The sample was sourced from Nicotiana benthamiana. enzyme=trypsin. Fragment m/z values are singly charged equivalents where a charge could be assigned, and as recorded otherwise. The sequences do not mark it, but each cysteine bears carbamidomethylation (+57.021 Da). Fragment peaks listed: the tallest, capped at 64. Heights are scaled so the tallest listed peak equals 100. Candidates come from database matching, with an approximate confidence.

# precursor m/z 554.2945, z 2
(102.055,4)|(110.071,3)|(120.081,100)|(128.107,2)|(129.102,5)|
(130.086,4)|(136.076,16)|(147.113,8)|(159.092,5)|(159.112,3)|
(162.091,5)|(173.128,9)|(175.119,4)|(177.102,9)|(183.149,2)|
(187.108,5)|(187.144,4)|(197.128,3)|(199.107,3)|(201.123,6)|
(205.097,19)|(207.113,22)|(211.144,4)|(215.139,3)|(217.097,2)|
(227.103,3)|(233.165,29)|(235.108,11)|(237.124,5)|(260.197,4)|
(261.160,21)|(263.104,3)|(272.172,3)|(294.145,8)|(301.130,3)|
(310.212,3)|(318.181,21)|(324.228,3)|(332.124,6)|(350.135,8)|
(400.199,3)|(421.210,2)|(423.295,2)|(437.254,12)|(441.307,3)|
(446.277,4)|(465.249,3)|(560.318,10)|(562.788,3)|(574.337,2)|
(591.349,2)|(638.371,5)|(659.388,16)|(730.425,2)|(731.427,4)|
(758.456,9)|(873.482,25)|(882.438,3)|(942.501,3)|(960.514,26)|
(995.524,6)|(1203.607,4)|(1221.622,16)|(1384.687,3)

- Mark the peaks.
    147.113 y1
  260.197 y2
  446.277 y3
  560.318 y4
  659.388 y5
  758.456 y6
  873.482 y7
  960.514 y8
  235.108 b2
  350.135 b3
  129.102 y1-H2O
  130.086 y1-NH3
  942.501 y8-H2O
  217.097 b2-H2O
  332.124 b3-H2O
  207.113 a2
  301.130 NW internal
  400.199 VNW internal
  120.081 imm. F
  159.092 imm. W

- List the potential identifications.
  FSDVVNWLK
Est. probability: 99%

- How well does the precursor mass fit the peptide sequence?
  The theoretical m/z is 554.2953, which gives an error of -1.4 ppm.

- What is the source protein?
  Uncharacterized protein LOC107766129 isoform X1 (LOC107766129, A0AC58U0C5, Nicotiana tabacum), residues 103 to 111.

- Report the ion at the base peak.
  The signal at m/z 120.081 corresponds to imm. F, namely the immonium ion of phenylalanine.

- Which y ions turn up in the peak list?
  y1, y2, y3, y4, y5, y6, y7 and y8.